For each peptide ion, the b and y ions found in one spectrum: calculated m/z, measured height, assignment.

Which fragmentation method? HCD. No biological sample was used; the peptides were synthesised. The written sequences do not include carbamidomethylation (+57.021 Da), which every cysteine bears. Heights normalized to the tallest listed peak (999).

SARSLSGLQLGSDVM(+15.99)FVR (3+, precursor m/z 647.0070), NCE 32
• 159.076 → 6 "b2";
• 175.119 → 64 "y1";
• 274.187 → 15 "y2";
• 315.178 → 13 "b3";
• 330.177 → 13 "b7^2";
• 334.183 → 11 "y5^2";
• 386.719 → 58 "b8^2";
• 402.210 → 7 "b4";
• 421.256 → 30 "y3";
• 450.749 → 43 "b9^2";
• 463.724 → 7 "y8^2";
• 507.291 → 20 "b10^2";
• 515.294 → 24 "b5";
• 520.266 → 12 "y9^2";
• 568.291 → 54 "y4";
• 602.326 → 37 "b6";
• 659.347 → 245 "b7";
• 667.360 → 56 "y5";
• 769.406 → 13 "y14^2";
• 772.431 → 222 "b8";
• 782.387 → 48 "y6";
• 869.419 → 76 "y7";
• 900.490 → 259 "b9";
• 926.440 → 999 "y8";
• 1013.574 → 17 "b10";
• 1039.524 → 90 "y9";
• 1167.583 → 7 "y10"

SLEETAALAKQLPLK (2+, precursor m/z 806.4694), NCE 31
• 147.113 → 458 "y1";
• 201.123 → 748 "b2";
• 260.197 → 94 "y2";
• 330.166 → 399 "b3";
• 357.250 → 999 "y3";
• 459.209 → 242 "b4";
• 470.334 → 212 "y4";
• 560.256 → 150 "b5";
• 577.369 → 311 "y11^2";
• 598.392 → 226 "y5";
• 631.293 → 198 "b6";
• 641.890 → 256 "y12^2";
• 702.330 → 219 "b7";
• 706.411 → 701 "y13^2";
• 726.487 → 386 "y6";
• 797.524 → 852 "y7";
• 815.415 → 171 "b8";
• 910.608 → 624 "y8";
• 981.646 → 829 "y9";
• 1052.683 → 514 "y10";
• 1142.605 → 195 "b11";
• 1153.730 → 446 "y11";
• 1255.689 → 366 "b12";
• 1282.773 → 227 "y12";
• 1411.816 → 120 "y13"

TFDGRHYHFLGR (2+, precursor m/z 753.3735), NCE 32
• 175.119 → 144 "y1";
• 232.140 → 45 "y2";
• 249.123 → 32 "b2";
• 345.224 → 42 "y3";
• 364.150 → 21 "b3";
• 465.241 → 56 "y7^2";
• 492.293 → 79 "y4";
• 507.731 → 68 "b8^2";
• 543.291 → 20 "y8^2";
• 571.802 → 999 "y9^2";
• 577.273 → 114 "b5";
• 581.265 → 48 "b9^2";
• 629.352 → 132 "y5";
• 637.807 → 50 "b10^2";
• 714.332 → 45 "b6";
• 792.415 → 109 "y6";
• 877.395 → 59 "b7";
• 929.474 → 201 "y7";
• 1014.454 → 51 "b8";
• 1161.522 → 18 "b9";
• 1331.628 → 31 "b11"

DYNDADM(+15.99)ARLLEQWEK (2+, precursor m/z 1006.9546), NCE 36
• 147.113 → 999 "y1";
• 276.155 → 568 "y2";
• 279.098 → 569 "b2";
• 462.235 → 715 "y3";
• 508.167 → 230 "b4";
• 590.293 → 205 "y4";
• 832.420 → 207 "y6"

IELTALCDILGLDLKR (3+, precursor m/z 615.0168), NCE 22
• 175.119 → 21 "y1";
• 243.134 → 376 "b2";
• 356.218 → 84 "b3";
• 457.266 → 35 "b4";
• 528.303 → 32 "b5";
• 601.832 → 69 "y10^2";
• 658.374 → 108 "y11^2";
• 693.892 → 127 "y12^2";
• 701.430 → 15 "y6";
• 744.416 → 388 "y13^2";
• 800.958 → 999 "y14^2";
• 865.479 → 178 "y15^2"

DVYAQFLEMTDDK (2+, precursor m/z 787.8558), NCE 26
• 147.113 → 358 "y1";
• 215.103 → 556 "b2";
• 378.166 → 675 "b3";
• 449.203 → 359 "b4";
• 851.382 → 671 "y7";
• 998.450 → 999 "y8";
• 1126.509 → 547 "y9";
• 1197.546 → 758 "y10";
• 1198.545 → 514 "b10";
• 1360.609 → 507 "y11"

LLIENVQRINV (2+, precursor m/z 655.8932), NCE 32
• 118.086 → 248 "y1";
• 227.175 → 729 "b2";
• 501.314 → 190 "y4";
• 629.373 → 395 "y5";
• 728.441 → 212 "y6";
• 842.484 → 654 "y7";
• 966.573 → 188 "b8";
• 971.527 → 999 "y8";
• 1084.611 → 812 "y9"

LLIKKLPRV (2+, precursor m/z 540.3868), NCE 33
• 118.086 → 573 "y1";
• 227.175 → 824 "b2";
• 370.761 → 405 "y6^2";
• 427.303 → 471 "y7^2";
• 484.324 → 258 "y4";
• 612.419 → 946 "y5";
• 740.514 → 999 "y6";
• 853.598 → 448 "y7"

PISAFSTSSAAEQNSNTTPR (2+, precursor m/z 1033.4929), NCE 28
• 175.119 → 72 "y1";
• 211.144 → 350 "b2";
• 272.172 → 701 "y2";
• 298.176 → 650 "b3";
• 369.213 → 632 "b4";
• 373.219 → 343 "y3";
• 474.267 → 160 "y4";
• 516.282 → 508 "b5";
• 588.310 → 151 "y5";
• 603.314 → 272 "b6";
• 675.342 → 308 "y6";
• 704.361 → 84 "b7";
• 789.385 → 394 "y7";
• 791.393 → 160 "b8";
• 849.390 → 67 "y16^2";
• 917.444 → 607 "y8";
• 928.424 → 106 "y18^2";
• 1020.500 → 96 "b11";
• 1046.486 → 625 "y9";
• 1117.523 → 994 "y10";
• 1149.542 → 94 "b12";
• 1188.560 → 543 "y11";
• 1275.592 → 644 "y12";
• 1277.601 → 164 "b13";
• 1362.624 → 765 "y13";
• 1463.672 → 620 "y14";
• 1550.704 → 999 "y15";
• 1697.773 → 381 "y16";
• 1855.842 → 197 "y18"